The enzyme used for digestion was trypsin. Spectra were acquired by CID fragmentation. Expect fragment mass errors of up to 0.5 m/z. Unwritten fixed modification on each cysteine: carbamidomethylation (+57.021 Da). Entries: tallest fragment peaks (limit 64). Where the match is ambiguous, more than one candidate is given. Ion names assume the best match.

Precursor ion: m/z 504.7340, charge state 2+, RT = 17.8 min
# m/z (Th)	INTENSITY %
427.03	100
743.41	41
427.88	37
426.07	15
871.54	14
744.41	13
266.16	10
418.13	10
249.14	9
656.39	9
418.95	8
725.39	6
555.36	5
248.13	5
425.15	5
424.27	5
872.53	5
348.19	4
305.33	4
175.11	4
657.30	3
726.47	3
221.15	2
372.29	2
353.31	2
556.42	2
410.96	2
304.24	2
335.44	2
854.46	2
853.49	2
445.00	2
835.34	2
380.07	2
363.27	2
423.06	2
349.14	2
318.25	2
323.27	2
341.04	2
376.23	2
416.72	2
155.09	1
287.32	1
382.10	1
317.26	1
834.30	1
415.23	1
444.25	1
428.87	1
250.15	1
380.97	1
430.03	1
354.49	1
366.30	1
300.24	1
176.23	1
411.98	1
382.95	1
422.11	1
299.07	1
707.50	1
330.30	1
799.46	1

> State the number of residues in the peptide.
Residues: 8.

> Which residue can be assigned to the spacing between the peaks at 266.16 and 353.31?
The residue matching the gap of 87.15 is serine (S), residue mass 87.03.

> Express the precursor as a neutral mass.
With 1.00728 as the proton mass, (m/z − 1.00728) × 2 = 1007.453 Da.

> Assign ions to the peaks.
175.11 = y1+ +R | 418.13 = y3+ +NE | 555.36 = y4+ +H | 656.39 = y5+ +T | 743.41 = y6+ +S | 372.29 = y6++ | 871.54 = y7+ +Q | 266.16 = b2+ +HQ | 353.31 = b3+ +S | 725.39 = y6-H2O+ | 248.13 = b2-H2O+ | 249.14 = b2-NH3+ | 556.42 = y4+ M+1 | 657.30 = y5+ M+1 | 744.41 = y6+ M+1 | 872.53 = y7+ M+1

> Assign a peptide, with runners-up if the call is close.
HQSTHNER, 99%

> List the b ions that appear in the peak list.
b2 and b3.

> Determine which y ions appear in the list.
y1, y3, y4, y5, y6 and y7.

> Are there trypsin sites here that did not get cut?
It has none.